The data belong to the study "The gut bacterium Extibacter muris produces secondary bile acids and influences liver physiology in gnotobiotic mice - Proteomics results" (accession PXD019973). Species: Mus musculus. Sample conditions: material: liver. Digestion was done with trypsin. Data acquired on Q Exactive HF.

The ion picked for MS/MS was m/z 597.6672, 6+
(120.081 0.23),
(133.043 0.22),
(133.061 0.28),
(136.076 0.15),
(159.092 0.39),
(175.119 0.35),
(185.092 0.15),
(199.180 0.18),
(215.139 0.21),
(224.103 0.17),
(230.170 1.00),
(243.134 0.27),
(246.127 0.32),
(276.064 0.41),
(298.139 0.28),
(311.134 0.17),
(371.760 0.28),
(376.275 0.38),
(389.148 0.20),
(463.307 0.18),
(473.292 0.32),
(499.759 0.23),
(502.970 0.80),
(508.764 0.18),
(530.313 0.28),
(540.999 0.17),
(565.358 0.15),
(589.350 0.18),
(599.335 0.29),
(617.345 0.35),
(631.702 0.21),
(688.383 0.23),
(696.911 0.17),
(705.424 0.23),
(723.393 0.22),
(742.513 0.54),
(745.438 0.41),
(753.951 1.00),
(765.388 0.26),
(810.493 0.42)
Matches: {"K[TMT6plex]DGSASGTTLLEALDC[Carbamidomethyl]ILPPTRPTDK[TMT6plex]PLR": "65%", "[TMT6plex]-KDGSASGTTLLEALDC[Carbamidomethyl]ILPPTRPTDK[TMT6plex]PLR": "25%"}
Protein match: Elongation factor 1-alpha 1 (Eef1a1, P10126) | Measured neutral mass: 3579.960 Da
Fragment ions (first sequence): imm C(cam) (133.043), y1+ (175.119), int(TL) (215.139), whole tag (230.170), int(LE) (243.134), int(DC[Carbamidomethyl]) (276.064), y4++ (371.760), int(LDC[Carbamidomethyl]) (389.148), b2+ (473.292), y11+++ (502.970), b9-H2O++ (508.764), b3+ (530.313), a4+ (589.350), b4-H2O+ (599.335), b4+ (617.345), y14+++ (631.702), b5+ (688.383), y10-NH3++ (696.911), y10++ (705.424), y4+ (742.513), y11-NH3++ (745.438), y11++ (753.951), y12++ (810.493)